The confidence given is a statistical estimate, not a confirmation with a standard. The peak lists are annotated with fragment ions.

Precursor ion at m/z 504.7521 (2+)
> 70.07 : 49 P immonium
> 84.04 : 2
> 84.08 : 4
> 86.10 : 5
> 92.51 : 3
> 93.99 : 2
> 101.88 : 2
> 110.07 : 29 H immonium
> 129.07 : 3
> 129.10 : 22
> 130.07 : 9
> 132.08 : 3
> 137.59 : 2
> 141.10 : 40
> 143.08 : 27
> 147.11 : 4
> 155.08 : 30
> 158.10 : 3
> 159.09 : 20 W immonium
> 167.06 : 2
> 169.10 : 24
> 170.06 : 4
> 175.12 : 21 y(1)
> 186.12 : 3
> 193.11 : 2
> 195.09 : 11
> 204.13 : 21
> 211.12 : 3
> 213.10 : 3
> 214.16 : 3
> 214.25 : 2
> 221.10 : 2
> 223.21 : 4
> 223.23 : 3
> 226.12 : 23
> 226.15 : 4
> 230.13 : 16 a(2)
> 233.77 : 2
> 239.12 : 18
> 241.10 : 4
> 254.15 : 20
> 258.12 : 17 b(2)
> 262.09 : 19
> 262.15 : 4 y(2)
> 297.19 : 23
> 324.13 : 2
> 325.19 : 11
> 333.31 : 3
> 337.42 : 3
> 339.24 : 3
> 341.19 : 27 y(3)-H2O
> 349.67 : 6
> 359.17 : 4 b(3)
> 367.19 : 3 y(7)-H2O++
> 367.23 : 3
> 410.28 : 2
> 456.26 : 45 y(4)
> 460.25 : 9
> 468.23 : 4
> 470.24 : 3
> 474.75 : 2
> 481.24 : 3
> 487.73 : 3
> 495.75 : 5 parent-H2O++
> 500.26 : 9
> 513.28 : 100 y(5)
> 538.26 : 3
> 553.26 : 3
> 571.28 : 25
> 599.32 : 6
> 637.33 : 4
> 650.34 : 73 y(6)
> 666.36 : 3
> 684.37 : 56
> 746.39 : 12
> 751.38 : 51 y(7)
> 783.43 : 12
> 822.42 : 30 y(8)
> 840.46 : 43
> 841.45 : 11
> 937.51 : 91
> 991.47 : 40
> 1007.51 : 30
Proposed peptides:
1. WATHGPPSR (prob. 99%)
Error: -4.0 ppm | Intensity explained: 39% | Protein match: glutamine--fructose-6-phosphate transaminase (isomerizing) (BJF96_g2145, A0A2J8DGY3) | Organism: Verticillium dahliae | Residues the ladder does not order: none

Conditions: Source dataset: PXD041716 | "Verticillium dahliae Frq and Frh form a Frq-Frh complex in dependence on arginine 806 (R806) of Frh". Derived from Verticillium dahliae JR2. The digest was prepared with trypsin. Instrument for these spectra: Q Exactive HF. Fragments with a clear isotope pattern were recalculated as singly charged ions.